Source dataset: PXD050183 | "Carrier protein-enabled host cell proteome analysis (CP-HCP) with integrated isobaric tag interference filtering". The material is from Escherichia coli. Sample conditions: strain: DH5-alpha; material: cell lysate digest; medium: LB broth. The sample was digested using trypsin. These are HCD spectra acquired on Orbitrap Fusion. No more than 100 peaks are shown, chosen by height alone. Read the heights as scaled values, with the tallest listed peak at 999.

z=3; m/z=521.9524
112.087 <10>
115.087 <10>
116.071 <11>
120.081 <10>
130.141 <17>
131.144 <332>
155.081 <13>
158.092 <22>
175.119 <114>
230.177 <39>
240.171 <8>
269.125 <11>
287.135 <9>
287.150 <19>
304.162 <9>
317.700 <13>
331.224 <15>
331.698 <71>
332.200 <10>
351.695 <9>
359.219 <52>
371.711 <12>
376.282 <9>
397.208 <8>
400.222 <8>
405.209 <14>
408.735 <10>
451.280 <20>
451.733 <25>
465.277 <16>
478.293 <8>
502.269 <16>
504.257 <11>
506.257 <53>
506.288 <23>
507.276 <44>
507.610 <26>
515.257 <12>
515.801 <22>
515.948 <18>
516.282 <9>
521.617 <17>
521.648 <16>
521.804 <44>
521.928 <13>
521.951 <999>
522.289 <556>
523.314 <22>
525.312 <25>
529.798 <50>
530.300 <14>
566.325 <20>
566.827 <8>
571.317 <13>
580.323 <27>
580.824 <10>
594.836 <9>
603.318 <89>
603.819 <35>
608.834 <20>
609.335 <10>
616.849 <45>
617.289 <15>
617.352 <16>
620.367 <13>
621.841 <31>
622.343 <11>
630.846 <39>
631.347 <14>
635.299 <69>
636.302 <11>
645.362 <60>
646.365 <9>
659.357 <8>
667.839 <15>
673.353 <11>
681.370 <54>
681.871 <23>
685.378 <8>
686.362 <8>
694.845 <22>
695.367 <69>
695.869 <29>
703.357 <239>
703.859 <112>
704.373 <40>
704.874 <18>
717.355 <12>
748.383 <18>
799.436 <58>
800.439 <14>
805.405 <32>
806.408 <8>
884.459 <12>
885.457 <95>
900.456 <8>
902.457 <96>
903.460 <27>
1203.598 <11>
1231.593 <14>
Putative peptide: [+229.1629]-EFRPGIETTER
Reliability: near certain, 99%
Modified residues: a TMT 6/10/11-plex tag on the N-terminus; Formula: C65[13C]4H111N18[15N]O22; Cleavages seen: 10 of 10; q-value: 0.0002; From protein: Glycerol kinase (glpK, P0A6F4); Residues: 470-480; Observed mass: 1562.835 Da
Identified fragments: [(175.12, "y1"), (304.16, "y2"), (405.21, "y3"), (506.26, "y4"), (635.30, "y5"), (748.38, "y6"), (805.41, "y7"), (902.46, "y8"), (451.73, "y8^2+"), (603.32, "y10^2+"), (359.22, "b1"), (506.29, "b2"), (331.70, "b3^2+"), (408.74, "b5^2+"), (465.28, "b6^2+"), (529.80, "b7^2+"), (580.32, "b8^2+"), (630.85, "b9^2+"), (695.37, "b10^2+"), (158.09, "y1-NH3"), (287.14, "y2-NH3"), (617.29, "y5-H2O"), (884.46, "y8-H2O"), (645.36, "b3-NH3"), (371.71, "b4-NH3^2+"), (799.44, "b5-NH3"), (400.22, "b5-NH3^2+"), (571.32, "b8-H2O^2+"), (621.84, "b9-H2O^2+"), (686.36, "b10-H2O^2+"), (331.22, "a1"), (478.29, "a2"), (515.95, "precursor-H2O^3+"), (521.95, "precursor^3+"), (155.08, "int PG"), (397.21, "int PGIE"), (112.09, "Imm-R-NH3"), (120.08, "Imm-F"), (130.14, "tag reporter"), (131.14, "tag reporter"), (332.20, "b3^2+ 13C"), (516.28, "precursor-H2O^3+ 13C"), (522.29, "precursor^3+ 13C"), (530.30, "b7^2+ 13C"), (580.82, "b8^2+ 13C"), (603.82, "y10^2+ 13C"), (622.34, "b9-H2O^2+ 13C"), (631.35, "b9^2+ 13C"), (636.30, "y5 13C"), (646.37, "b3-NH3 13C"), (695.87, "b10^2+ 13C"), (800.44, "b5-NH3 13C"), (806.41, "y7 13C"), (903.46, "y8 13C")]